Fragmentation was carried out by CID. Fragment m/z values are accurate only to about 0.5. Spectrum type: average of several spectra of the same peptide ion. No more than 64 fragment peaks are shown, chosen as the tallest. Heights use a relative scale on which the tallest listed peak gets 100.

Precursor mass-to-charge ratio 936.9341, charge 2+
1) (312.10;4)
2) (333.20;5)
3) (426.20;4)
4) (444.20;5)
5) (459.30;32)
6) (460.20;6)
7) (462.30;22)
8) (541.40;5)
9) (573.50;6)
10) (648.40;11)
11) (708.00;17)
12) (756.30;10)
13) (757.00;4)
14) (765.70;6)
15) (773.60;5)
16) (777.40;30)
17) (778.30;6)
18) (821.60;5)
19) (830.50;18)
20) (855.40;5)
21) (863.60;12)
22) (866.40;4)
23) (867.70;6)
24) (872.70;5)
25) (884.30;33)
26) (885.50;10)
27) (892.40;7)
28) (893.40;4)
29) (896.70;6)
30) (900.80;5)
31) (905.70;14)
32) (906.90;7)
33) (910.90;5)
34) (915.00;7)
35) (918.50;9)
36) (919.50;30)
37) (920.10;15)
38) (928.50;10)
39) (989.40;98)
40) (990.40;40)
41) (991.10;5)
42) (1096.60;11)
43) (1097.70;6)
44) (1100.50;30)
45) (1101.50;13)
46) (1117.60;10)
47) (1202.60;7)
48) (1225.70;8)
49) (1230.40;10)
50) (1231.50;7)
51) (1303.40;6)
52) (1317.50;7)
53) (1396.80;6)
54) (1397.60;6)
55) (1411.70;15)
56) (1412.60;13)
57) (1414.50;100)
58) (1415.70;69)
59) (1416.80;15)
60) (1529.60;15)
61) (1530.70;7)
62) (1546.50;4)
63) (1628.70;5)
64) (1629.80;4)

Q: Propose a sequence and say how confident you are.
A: FPVDPSLQPDEADEGTR, probability 99%

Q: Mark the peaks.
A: y3 333.20 | y4-H2O 444.20 | b4 459.30 | b4 13C 460.20 | y4 462.30 | y6 648.40 | y13^2 708.00 | b7 756.30 | y7 777.40 | y7 13C 778.30 | y16^2 863.60 | b8-H2O 866.40 | b8 884.30 | y8 892.40 | y8 13C 893.40 | y9 989.40 | y9 13C 990.40 | b10 1096.60 | b10 13C 1097.70 | y10-NH3 1100.50 | y10-NH3 13C 1101.50 | y10 1117.60 | b11 1225.70 | y11 1230.40 | y11 13C 1231.50 | y12 1317.50 | y13-H2O 1396.80 | b13 1411.70 | b13 13C 1412.60 | y13 1414.50 | y13 13C 1415.70 | y14 1529.60 | y14 13C 1530.70 | y15 1628.70 | y15 13C 1629.80